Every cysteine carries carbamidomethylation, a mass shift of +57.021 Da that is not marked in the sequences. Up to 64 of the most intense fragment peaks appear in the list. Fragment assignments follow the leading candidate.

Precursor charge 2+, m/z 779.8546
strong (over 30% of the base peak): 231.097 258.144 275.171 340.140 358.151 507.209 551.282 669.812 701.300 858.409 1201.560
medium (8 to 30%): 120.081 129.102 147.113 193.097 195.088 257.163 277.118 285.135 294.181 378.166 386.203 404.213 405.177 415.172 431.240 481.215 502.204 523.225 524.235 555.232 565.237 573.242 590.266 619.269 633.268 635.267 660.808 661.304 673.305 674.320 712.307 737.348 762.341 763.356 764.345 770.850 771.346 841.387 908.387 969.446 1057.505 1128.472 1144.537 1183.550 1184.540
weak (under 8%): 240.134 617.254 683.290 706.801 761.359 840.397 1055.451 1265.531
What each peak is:
* 147.113 = y1
* 294.181 = y2
* 431.240 = y3
* 674.320 = y5
* 761.359 = y6
* 858.409 = y7
* 1057.505 = y9
* 1144.537 = y10
* 1201.560 = y11
* 669.812 = y12++
* 358.151 = b3
* 415.172 = b4
* 502.204 = b5
* 573.242 = b6
* 701.300 = b7
* 1128.472 = b11
* 1265.531 = b12
* 633.268 = b12++
* 706.801 = b13++
* 129.102 = y1-H2O
* 840.397 = y7-H2O
* 841.387 = y7-NH3
* 969.446 = y8-NH3
* 1183.550 = y11-H2O
* 1184.540 = y11-NH3
* 660.808 = y12-H2O++
* 661.304 = y12-NH3++
* 340.140 = b3-H2O
* 555.232 = b6-H2O
* 683.290 = b7-H2O
* 193.097 = a2
* 673.305 = a7
* 770.850 = precursor-H2O++
* 771.346 = precursor-NH3++
* 195.088 = HG internal
* 285.135 = HF internal
* 565.237 = PSNEH internal
* 712.307 = PSNEHF internal
* 120.081 = imm. F
Call: GYHGSAQPSNEHFK
Reliability: 0.99
Other possibilities: none
Formula: C68H95N21O22; Intensity explained: 63%; Precursor neutral mass: 1557.695 Da; Order taken from the database: G1-Y2, N10-E11

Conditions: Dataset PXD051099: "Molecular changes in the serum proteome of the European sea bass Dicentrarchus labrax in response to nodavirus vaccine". Biological source: Dicentrarchus labrax. Experimental condition: material: blood serum. Proteolysis was carried out with trypsin. Recorded on Orbitrap Exploris 480.